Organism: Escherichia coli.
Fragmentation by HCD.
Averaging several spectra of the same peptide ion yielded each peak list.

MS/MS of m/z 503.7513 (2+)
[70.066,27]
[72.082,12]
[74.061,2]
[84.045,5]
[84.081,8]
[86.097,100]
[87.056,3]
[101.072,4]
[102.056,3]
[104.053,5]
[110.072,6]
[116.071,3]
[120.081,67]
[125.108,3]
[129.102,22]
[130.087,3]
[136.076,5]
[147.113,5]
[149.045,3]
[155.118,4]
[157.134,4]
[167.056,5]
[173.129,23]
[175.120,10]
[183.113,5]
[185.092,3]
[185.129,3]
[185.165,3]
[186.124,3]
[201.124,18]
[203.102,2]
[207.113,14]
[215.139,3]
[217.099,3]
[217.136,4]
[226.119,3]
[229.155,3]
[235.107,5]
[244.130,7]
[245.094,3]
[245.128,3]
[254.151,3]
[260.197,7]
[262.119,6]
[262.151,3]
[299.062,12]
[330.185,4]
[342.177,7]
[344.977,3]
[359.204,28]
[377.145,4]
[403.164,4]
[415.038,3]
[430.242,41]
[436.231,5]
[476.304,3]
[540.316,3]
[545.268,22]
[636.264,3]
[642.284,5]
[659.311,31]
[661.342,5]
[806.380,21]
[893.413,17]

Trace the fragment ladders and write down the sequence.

The precursor has m/z 503.7513 and charge 2+, which gives a neutral mass of 1005.488 Da.

In the y series, reading runs from the C-terminus and begins at water plus a proton (19.018):
y1 175.120: +156.102 = R
y2 262.151: +87.031 = S
y3 359.204: +97.053 = P
y4 430.242: +71.038 = A
y5 545.268: +115.026 = D
y6 659.311: +114.043 = N
y7 806.380: +147.069 = F
y8 893.413: +87.033 = S
From: last y ion; to: whole peptide (MH+); difference: 113.08 = L/I

With a calculated mass of 1005.488 Da, LSFNDAPSR is the matched peptide. Telling L from I takes more than these masses.

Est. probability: 0.99
Peaks accounted for: 86.097 -> imm(L/I) | 120.081 -> imm(F) | 430.242 -> y4 | 659.311 -> y6 | 359.204 -> y3 | 70.066 -> imm(P) | 173.129 -> a2 | 545.268 -> y5 | 806.380 -> y7 | 201.124 -> b2 | 893.413 -> y8 | 207.113 -> y4-NH3^2 | 175.120 -> y1 | 342.177 -> y3-NH3 | 262.119 -> internal FN | 642.284 -> y6-NH3 | 183.113 -> b2-H2O | 235.107 -> internal SF | 377.145 -> internal FND | 330.185 -> b3-H2O | 217.099 -> internal SF-H2O | 87.056 -> imm(N) | 262.151 -> y2 | 185.092 -> internal PS